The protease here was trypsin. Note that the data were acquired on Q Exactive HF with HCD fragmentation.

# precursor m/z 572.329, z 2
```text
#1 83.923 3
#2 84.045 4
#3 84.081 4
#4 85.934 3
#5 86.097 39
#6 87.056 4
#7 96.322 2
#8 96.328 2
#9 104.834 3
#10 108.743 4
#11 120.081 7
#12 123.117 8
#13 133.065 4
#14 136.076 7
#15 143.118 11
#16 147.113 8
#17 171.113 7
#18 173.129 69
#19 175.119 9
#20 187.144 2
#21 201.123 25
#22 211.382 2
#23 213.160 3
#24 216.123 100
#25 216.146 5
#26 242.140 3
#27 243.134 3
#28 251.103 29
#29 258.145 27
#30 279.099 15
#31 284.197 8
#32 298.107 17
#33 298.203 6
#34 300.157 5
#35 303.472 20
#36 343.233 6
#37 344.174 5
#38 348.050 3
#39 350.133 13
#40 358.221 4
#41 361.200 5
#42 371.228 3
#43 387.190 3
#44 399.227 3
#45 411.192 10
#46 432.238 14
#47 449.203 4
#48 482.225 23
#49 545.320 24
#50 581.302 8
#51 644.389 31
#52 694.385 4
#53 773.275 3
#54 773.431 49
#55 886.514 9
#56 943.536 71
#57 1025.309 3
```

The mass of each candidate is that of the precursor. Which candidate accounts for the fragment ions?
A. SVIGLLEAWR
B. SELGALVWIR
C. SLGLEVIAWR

C fits best. A count of matched b and y ions gives 3 for A, 2 for B and 11 for C.

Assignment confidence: 99%
Peak annotations:
- 84.045: Imm-E-H2O
- 86.097: Imm-L/I
- 143.118: internal LG-CO
- 171.113: internal LG
- 173.129: a2
- 175.119: y1
- 201.123: b2
- 213.160: internal VI
- 243.134: internal LE
- 258.145: b3
- 284.197: internal LGL
- 300.157: internal GLE
- 343.233: a4
- 344.174: y2-NH3
- 361.200: y2
- 371.228: b4
- 399.227: internal GLEV
- 432.238: y3
- 545.320: y4
- 644.389: y5
- 773.431: y6
- 886.514: y7
- 943.536: y8